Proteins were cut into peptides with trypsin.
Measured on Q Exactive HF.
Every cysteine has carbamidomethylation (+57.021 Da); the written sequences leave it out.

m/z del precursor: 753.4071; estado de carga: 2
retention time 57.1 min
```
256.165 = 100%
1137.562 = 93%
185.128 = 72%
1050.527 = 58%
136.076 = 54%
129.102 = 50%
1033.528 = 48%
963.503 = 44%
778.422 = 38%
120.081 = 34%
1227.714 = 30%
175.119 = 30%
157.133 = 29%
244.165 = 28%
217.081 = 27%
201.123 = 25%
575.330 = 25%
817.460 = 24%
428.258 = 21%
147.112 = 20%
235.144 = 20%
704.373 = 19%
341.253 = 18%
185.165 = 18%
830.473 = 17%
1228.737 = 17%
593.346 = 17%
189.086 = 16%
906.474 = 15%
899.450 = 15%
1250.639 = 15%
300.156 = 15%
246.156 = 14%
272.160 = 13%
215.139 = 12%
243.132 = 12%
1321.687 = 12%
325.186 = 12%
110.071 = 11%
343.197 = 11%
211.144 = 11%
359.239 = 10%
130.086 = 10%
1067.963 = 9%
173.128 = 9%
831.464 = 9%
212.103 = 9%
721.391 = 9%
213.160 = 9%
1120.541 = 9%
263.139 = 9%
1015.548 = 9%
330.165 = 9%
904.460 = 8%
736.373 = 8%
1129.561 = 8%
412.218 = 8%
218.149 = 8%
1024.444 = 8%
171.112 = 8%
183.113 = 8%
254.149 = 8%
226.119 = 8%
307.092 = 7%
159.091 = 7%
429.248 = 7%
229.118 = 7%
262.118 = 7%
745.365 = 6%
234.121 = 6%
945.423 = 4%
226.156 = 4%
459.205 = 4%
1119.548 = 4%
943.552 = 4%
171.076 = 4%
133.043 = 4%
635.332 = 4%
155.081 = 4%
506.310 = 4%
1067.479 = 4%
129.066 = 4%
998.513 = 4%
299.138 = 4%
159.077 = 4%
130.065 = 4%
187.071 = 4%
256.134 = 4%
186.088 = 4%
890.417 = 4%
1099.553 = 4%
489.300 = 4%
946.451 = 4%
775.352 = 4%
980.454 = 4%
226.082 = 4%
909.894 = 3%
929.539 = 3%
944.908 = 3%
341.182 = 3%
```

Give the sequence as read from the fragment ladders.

Converting the precursor at m/z 753.4071 (2+) to neutral mass gives 1504.800 Da.

For the y series, read from the C-terminus and start from water plus a proton (19.018):
y1 175.119: +156.101 = R
y2 246.156: +71.037 = A
y3 359.239: +113.083 = L/I
y4 506.310: +147.071 = F
y5 593.346: +87.036 = S
y6 721.391: +128.045 = Q
y7 778.422: +57.031 = G
y8 906.474: +128.052 = Q
y9 963.503: +57.029 = G
y10 1050.527: +87.024 = S
y11 1137.562: +87.035 = S
y12 1250.639: +113.077 = L/I
y13 1321.687: +71.048 = A
Last y ion to MH+: 184.12 = a gap consistent with A + L/I

We read the b series from the N-terminus, starting from a proton (1.007):
b2 185.128: +184.121 = a gap consistent with A + L/I
b3 256.165: +71.037 = A

These singly charged ions give only part of the sequence: [184.121]ALSSGQGQSFLAR. Each L may be isoleucine.

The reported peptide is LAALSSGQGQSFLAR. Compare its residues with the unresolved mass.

- LA: calculated 184.121, observed 184.121
Its calculated mass is 1504.800 Da, and the precursor gives 1504.800.

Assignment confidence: secure, 99%
Peak labels:
b3: 256.165
y11: 1137.562
b2: 185.128
y10: 1050.527
y9: 963.503
y7: 778.422
F immonium: 120.081
y1: 175.119
a2: 157.133
internal LS: 201.123
y5-H2O: 575.330
y6-NH3: 704.373
y5: 593.346
y8: 906.474
y12: 1250.639
y2: 246.156
internal ALS: 272.160
y13: 1321.687
internal AALS: 343.197
y3: 359.239
internal LS-CO: 173.128
y6: 721.391
y11-NH3: 1120.541
b12-H2O: 1129.561
internal LS-H2O: 183.113
internal ALS-H2O: 254.149
y11-H2O: 1119.548
y4: 506.310
internal GQ: 186.088